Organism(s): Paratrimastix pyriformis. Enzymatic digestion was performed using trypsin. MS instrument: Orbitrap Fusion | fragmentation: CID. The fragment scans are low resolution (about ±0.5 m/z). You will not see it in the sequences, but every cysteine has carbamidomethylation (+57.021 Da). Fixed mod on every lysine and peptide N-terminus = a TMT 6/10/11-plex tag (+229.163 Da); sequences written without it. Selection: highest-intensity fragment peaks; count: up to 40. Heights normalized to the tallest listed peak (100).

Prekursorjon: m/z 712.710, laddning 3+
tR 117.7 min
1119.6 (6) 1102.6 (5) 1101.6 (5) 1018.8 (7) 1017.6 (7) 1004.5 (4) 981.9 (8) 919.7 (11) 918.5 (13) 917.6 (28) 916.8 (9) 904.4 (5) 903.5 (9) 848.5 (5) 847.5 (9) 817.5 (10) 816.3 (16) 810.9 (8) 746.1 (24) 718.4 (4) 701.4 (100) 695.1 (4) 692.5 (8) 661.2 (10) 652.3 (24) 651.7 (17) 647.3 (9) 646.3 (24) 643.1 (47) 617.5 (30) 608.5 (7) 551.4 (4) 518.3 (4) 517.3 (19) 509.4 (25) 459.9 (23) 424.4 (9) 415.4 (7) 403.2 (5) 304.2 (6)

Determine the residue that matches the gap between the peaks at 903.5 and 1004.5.
The gap equals 101.0 and corresponds to threonine (T), which has a residue mass of 101.0.

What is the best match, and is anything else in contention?
#1 FGINSVAVDTSVAENVER [0.99]

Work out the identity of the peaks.
* 304.2 = y2
* 403.2 = y3
* 424.4 = b6²⁺
* 459.9 = b7²⁺
* 509.4 = b8²⁺
* 517.3 = y4
* 518.3 = y4+i
* 551.4 = y10-H2O²⁺
* 608.5 = b10-H2O²⁺
* 617.5 = b10²⁺
* 646.3 = y5
* 647.3 = y5+i
* 652.3 = b11-H2O²⁺ or b11-NH3²⁺
* 661.2 = b11²⁺ or b4
* 695.1 = y13²⁺
* 701.4 = b12-H2O²⁺
* 746.1 = b13²⁺
* 810.9 = b14²⁺
* 816.3 = y7
* 817.5 = y7+i
* 847.5 = b6
* 848.5 = b6+i
* 903.5 = y8
* 904.4 = y8+i
* 916.8 = b16²⁺
* 981.9 = b17²⁺
* 1004.5 = y9
* 1017.6 = b8
* 1101.6 = y10-H2O
* 1119.6 = y10

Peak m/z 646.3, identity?
The ion y5 accounts for m/z 646.3: the last 5 residues (ENVER), charge 1+.